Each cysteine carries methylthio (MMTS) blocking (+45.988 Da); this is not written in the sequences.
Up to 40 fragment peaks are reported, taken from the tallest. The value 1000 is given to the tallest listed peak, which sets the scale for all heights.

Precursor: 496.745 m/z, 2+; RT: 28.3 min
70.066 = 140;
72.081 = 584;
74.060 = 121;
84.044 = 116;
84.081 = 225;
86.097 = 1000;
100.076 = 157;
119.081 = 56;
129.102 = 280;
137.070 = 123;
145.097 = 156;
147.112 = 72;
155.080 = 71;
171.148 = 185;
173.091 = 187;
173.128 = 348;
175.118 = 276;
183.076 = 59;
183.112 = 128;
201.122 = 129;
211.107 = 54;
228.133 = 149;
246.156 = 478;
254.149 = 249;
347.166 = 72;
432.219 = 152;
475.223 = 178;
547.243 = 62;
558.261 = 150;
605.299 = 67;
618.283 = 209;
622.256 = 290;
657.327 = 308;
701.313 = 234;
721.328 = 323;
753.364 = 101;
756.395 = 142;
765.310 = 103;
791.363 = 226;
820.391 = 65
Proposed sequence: ATVVM[Oxidation]QGDR - 99%
Elemental formula: C39H69N13O15S
Explained intensity: 41%
Bonds covered: 6 of 8
Protein match: Mitochondrial-processing peptidase subunit alpha (MAS2, P11914)
Location: 442-450
Stretches of unproven order: A1-T2, G7-D8
Matched peaks: imm V at 72.081, imm T at 74.060, imm Q-NH3 at 84.044, a2 at 145.097, b2-H2O at 155.080, b2 at 173.091, y1 at 175.118, b3-H2O at 254.149, y3 at 347.166, y4 at 475.223, y5-CH4SO at 558.261, y5 at 622.256, y6-CH4SO at 657.327, y6 at 721.328, y7-CH4SO at 756.395, y7 at 820.391

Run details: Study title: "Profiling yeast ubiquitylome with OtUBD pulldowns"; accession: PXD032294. Sample species: Saccharomyces cerevisiae. Recorded for this sample: material: whole cell lysate, affinity pulldown eluate; medium: YPD; time: mid-exponential phase. Proteins were digested with trypsin. Recorded on Q Exactive.